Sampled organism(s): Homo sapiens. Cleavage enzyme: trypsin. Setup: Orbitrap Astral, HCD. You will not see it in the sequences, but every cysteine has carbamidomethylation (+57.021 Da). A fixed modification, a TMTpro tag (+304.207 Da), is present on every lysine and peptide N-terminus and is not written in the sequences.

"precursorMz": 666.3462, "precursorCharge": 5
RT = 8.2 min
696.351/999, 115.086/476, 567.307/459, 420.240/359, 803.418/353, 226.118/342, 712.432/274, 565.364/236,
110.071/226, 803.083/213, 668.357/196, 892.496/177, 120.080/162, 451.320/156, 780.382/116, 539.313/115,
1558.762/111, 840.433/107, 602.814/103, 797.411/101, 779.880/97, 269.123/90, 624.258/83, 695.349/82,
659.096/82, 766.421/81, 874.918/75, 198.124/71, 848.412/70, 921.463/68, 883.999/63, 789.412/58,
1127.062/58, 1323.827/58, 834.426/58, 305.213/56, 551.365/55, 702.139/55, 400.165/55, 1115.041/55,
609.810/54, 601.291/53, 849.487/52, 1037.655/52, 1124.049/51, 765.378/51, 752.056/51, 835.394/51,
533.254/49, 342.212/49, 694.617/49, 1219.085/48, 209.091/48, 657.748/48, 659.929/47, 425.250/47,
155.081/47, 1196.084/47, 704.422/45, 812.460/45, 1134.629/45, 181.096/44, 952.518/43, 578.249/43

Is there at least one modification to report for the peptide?
No, none.

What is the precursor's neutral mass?
M = (m/z − 1.00728) × 5 = 3326.695 Da.

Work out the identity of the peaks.
y1 +K: 451.320
y2 +N: 565.364
y3 +F: 712.432
y4 +H: 849.487
y4++: 425.250
y6++ +LD: 539.313
y7 +G: 1134.629
y12++: 892.496
y18+++: 803.083
b1 +D: 420.240
b2 +F: 567.307
b3 +E: 696.351
b5 +PQ: 921.463
y12-NH3++: 883.999
y13-NH3++: 952.518
a3: 668.357
int PG: 155.081
int PQ-CO: 198.124
int PQ: 226.118
int PGN: 269.123
int PGNM: 400.165
int PGNMSH: 624.258
immonium H: 110.071
immonium F: 120.080
cleaved tag: 305.213
y18+++ iso1: 803.418

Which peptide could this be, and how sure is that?
1. DFEPQPGNMSHPRPWLGLDHFNK | confident, 99%

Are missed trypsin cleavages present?
Zero missed sites.

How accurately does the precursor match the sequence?
Taking 666.3454 as the calculated m/z, the error equals +1.3 ppm.

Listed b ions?
b1, b2, b3 and b5.